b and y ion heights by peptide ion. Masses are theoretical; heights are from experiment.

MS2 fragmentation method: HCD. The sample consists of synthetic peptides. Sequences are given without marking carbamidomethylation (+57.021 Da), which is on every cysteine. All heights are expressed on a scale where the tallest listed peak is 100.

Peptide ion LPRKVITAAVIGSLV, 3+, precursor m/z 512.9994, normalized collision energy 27
118.086 67 y1
211.144 7 b2
231.170 32 y2
440.292 3 b8 2+
475.811 16 b9 2+
525.345 91 b10 2+
581.887 45 b11 2+
610.398 44 b12 2+
653.914 100 b13 2+
710.456 27 b14 2+
1049.683 7 b10

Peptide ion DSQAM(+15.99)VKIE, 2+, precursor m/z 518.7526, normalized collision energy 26
148.060 51 y1
203.066 21 b2
261.145 42 y2
331.125 17 b3
353.694 2 y6 2+
388.684 10 b7 2+
389.239 52 y3
402.162 22 b4
417.723 29 y7 2+
445.226 5 b8 2+
461.239 10 y8 2+
488.308 36 y4
549.197 20 b5
635.343 50 y5
648.266 32 b6
706.380 100 y6
776.361 16 b7
834.439 17 y7
889.445 34 b8

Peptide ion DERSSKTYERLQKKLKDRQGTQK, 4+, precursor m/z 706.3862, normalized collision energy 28
147.113 67 y1
359.204 63 y6 2+
416.717 13 y7 2+
480.765 15 y8 2+
537.307 21 y9 2+
576.352 17 y14 3+
583.980 55 b14 3+
601.354 22 y10 2+
621.674 50 b15 3+
626.799 17 b10 2+
664.373 64 b16 3+
717.400 20 y6
808.122 23 y20 3+
811.418 32 b13 2+
816.442 12 b20 3+
832.427 36 y7
875.466 21 b14 2+
892.811 100 b22 3+
932.008 22 b15 2+
960.522 19 y8
1053.569 24 b17 2+
1073.606 21 y9

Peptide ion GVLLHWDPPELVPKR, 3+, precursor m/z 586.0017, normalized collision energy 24
157.097 3 b2
175.119 3 y1
200.637 3 y3 2+
250.171 4 y4 2+
270.181 11 b3
306.713 7 y5 2+
371.235 1 y6 2+
383.265 2 b4
400.267 33 y3
411.219 2 b7 2+
419.761 10 y7 2+
459.745 7 b8 2+
468.287 100 y8 2+
499.335 11 y4
508.272 5 b9 2+
520.324 8 b5
525.801 3 y9 2+
572.793 12 b10 2+
612.419 14 y5
618.840 10 y10 2+
629.335 10 b11 2+
678.869 4 b12 2+
687.370 21 y11 2+
706.404 3 b6
741.462 8 y6
743.912 4 y12 2+
800.454 6 y13 2+
821.430 36 b7
838.515 8 y7
918.483 5 b8
935.567 4 y8
1050.594 1 y9
1144.579 6 b10
1257.663 3 b11
1356.731 1 b12

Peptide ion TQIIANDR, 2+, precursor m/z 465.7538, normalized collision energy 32
175.119 21 y1
230.114 90 b2
290.146 2 y2
294.659 2 y5 2+
343.198 17 b3
351.201 1 y6 2+
404.189 8 y3
475.226 41 y4
588.310 75 y5
701.394 100 y6

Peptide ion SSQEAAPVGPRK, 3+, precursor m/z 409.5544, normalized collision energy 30
147.113 9 y1
175.071 27 b2
229.148 9 y4 2+
327.208 100 y6 2+
362.727 20 y7 2+
398.245 14 y8 2+
400.267 11 y3
457.288 66 y4
462.767 41 y9 2+
503.210 8 b5
526.796 17 y10 2+
556.357 17 y5
653.409 81 y6
724.446 11 y7
795.484 14 y8